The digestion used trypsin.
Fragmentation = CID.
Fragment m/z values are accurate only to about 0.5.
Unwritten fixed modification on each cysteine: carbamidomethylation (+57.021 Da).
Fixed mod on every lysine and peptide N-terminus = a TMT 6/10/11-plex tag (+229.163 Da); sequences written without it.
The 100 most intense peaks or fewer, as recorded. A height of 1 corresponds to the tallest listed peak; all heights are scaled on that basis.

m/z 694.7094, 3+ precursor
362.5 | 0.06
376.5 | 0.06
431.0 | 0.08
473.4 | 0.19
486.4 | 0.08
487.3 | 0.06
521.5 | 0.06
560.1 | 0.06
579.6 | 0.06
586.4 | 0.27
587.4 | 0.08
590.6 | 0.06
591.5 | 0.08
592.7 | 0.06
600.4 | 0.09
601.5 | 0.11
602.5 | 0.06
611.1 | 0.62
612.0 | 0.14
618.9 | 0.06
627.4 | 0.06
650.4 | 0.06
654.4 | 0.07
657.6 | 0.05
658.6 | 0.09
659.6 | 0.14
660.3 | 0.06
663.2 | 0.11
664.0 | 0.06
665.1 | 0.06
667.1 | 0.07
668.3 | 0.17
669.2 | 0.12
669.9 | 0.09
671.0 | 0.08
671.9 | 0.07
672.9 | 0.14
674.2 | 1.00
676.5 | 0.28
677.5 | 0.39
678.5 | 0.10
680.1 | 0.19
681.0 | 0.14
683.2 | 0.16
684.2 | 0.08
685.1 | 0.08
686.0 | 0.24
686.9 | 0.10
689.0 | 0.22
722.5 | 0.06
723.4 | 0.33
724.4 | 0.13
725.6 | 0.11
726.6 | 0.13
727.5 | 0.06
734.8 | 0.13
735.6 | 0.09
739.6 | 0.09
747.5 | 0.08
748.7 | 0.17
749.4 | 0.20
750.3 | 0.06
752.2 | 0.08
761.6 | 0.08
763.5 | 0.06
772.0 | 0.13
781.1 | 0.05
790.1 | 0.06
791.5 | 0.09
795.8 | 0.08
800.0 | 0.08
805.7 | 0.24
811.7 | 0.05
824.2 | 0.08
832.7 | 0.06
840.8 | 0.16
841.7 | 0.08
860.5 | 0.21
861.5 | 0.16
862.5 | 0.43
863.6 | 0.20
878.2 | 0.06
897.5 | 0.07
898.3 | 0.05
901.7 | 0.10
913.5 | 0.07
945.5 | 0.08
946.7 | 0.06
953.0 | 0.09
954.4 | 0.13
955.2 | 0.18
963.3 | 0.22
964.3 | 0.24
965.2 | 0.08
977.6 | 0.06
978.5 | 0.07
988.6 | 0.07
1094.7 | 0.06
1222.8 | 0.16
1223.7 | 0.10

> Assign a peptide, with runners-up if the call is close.
  ASVLFDTMQHHLALNR: almost certain, 99%

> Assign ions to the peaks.
y4+ = 473.4 | y5+ = 586.4 | y5+ isotope = 587.4 | b4+ = 600.4 | y10++ = 611.1 | precursor-H2O+++ = 689.0 | y6+ = 723.4 | y6+ isotope = 724.4 | b5+ = 747.5 | b12++ = 805.7 | y7+ = 860.5 | b6+ = 862.5 | b6+ isotope = 863.6 | b14++ = 897.5 | y8+ = 988.6 | b8+ = 1094.7 | b9+ = 1222.8 | b9+ isotope = 1223.7

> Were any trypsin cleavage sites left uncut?
No.